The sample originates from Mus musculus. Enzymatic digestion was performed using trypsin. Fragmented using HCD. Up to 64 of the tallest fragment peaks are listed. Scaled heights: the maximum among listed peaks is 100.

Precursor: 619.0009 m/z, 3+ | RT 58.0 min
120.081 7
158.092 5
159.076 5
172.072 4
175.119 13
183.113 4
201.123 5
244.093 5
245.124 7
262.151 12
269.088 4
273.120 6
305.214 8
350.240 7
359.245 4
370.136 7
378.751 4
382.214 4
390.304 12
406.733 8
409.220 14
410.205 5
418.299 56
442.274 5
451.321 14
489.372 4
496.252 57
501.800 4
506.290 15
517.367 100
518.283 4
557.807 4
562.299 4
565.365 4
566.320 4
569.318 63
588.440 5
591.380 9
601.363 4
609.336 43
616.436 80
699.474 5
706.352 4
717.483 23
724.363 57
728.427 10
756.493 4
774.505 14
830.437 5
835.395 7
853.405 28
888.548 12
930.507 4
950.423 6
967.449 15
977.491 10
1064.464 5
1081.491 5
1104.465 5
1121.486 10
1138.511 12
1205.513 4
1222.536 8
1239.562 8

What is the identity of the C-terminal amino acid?
Arginine [R].

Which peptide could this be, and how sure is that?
{"(+304.21)-IVVTGNNEDISFSR": 0.99}

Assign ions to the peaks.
{"immonium F": 120.081, "y1-NH3": 158.092, "internal TG": 159.076, "internal GN": 172.072, "y1": 175.119, "internal VT-H2O": 183.113, "internal VT": 201.123, "internal NE": 244.093, "y2-NH3": 245.124, "y2": 262.151, "internal TGN": 273.120, "cleaved tag": 305.214, "a1": 390.304, "y3": 409.220, "b1": 418.299, "a2": 489.372, "y4": 496.252, "b2": 517.367, "a3": 588.440, "y5": 609.336, "b3": 616.436, "b4-H2O": 699.474, "y6-H2O": 706.352, "b4": 717.483, "y6": 724.363, "b5-H2O": 756.493, "b5": 774.505, "y7-H2O": 835.395, "y7": 853.405, "b6": 888.548, "y8-NH3": 950.423, "y8": 967.449, "y9-NH3": 1064.464, "y9": 1081.491, "y10-NH3": 1121.486, "y10": 1138.511, "y11-NH3": 1222.536, "y11": 1239.562}

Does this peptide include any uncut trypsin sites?
Zero.

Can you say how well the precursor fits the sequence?
Calculated m/z 619.0009 implies an error of 0.0 ppm.

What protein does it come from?
Mitochondrial fission factor (Mff, Q6PCP5), residues 57 to 70.